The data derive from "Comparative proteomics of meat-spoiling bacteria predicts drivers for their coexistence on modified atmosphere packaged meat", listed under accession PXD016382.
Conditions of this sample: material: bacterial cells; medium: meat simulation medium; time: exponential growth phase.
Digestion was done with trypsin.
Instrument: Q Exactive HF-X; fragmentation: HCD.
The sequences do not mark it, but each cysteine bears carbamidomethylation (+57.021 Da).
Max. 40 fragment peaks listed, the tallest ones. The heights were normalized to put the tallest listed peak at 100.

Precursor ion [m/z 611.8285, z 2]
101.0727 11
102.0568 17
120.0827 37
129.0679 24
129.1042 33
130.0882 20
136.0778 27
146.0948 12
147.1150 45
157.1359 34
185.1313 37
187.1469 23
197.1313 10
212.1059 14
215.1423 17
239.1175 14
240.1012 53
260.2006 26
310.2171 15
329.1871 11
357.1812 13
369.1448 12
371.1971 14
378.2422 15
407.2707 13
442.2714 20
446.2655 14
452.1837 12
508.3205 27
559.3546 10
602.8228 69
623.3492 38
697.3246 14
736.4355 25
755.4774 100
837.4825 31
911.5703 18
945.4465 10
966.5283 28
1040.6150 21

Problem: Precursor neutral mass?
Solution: The m/z less the proton mass (1.00728), all multiplied by 2, is 1221.642 Da.

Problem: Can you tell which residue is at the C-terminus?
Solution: K = lysine.

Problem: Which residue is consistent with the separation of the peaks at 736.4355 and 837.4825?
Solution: They sit 101.0470 apart, and that matches threonine (T) (residue mass 101.0477).

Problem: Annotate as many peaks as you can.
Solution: 147.1150 y1 +K; 260.2006 y2 +L; 407.2707 y3 +F; 508.3205 y4 +T; 623.3492 y5 +D; 736.4355 y6 +L; 837.4825 y7 +T; 966.5283 y8 +E; 129.1042 y1-18; 130.0882 y1-17; 239.1175 b2-18; 240.1012 b2-17; 369.1448 b3-17; 697.3246 b6-18; 945.4465 b8-18; 101.0727 a1; 602.8228 prec-18(2+); 187.1469 int. TL-28; 197.1313 int. TL-18; 215.1423 int. TL; 102.0568 imm. E; 120.0827 imm. F

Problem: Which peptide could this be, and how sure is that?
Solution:
- QQETLDTFLK (prob. 99%)

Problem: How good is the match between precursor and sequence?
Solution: The calculated m/z equals 611.8193; accordingly, the error equals +15.0 ppm.

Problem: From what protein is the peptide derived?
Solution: Carbamoyl phosphate synthase small chain (pyrAA, A0A1D2JX70, Brochothrix thermosphacta), residues 93 to 102.